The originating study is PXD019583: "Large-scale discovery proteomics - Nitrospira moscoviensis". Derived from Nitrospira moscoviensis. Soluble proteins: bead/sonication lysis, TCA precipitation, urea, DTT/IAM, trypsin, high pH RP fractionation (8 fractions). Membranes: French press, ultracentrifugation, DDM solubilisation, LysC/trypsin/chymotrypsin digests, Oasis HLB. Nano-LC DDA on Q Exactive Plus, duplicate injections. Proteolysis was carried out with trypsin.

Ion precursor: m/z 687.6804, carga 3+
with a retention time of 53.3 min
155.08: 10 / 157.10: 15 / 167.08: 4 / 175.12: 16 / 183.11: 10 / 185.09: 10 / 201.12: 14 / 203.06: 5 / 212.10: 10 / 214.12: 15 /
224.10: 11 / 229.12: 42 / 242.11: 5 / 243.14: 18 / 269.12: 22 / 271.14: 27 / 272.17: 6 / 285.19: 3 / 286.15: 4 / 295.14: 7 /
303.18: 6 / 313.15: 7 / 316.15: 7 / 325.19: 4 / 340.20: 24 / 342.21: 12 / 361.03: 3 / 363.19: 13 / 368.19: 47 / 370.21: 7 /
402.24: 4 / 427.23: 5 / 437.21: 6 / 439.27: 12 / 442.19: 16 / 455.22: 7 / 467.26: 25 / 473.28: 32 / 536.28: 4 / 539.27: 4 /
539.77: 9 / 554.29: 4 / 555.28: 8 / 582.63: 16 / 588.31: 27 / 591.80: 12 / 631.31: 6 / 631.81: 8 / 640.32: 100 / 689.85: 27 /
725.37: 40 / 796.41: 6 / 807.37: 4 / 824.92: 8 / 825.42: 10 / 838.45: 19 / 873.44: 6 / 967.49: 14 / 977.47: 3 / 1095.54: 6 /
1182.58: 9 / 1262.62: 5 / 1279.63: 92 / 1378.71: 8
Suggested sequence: IDSPGGGVVPSQEIHDAVQR
Est. probability: 99%
Mods: none
Backbone bonds with an ion: 16 of 19
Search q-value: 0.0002
Measured neutral mass: 2060.019 Da
Order not fixed by the main ion series: I1-D2, G6-V8
Ions assigned:
- y(1), 175.12
- y(2), 303.18
- y(3), 402.24
- y(4), 473.28
- y(5), 588.31
- y(6), 725.37
- y(6)++, 363.19
- y(7), 838.45
- y(8), 967.49
- y(9), 1095.54
- y(10), 1182.58
- y(10)++, 591.80
- y(11), 1279.63
- y(11)++, 640.32
- y(12), 1378.71
- y(12)++, 689.85
- y(15)++, 796.41
- y(16)++, 824.92
- y(17)++, 873.44
- y(17)+++, 582.63
- b(2), 229.12
- b(3), 316.15
- y(2)-NH3, 286.15
- y(9)-H2O++, 539.27
- y(9)-NH3++, 539.77
- y(11)-NH3, 1262.62
- y(11)-H2O++, 631.31
- y(11)-NH3++, 631.81
- a(2), 201.12
- internal PG, 155.08
- internal GV, 157.10
- internal SP-H2O, 167.08
- internal SP, 185.09
- internal DS, 203.06
- internal PGG, 212.10
- internal GGV, 214.12
- internal SPG-H2O, 224.10
- internal SPG, 242.11
- internal PGGG, 269.12
- internal GGGV, 271.14
- internal PSQ-H2O, 295.14
- internal PSQ, 313.15
- internal PGGGV, 368.19
- internal IHDA, 437.21
- internal PSQE, 442.19
- internal PGGGVV, 467.26
- internal PSQEI, 555.28
- y(16)++ iso1, 825.42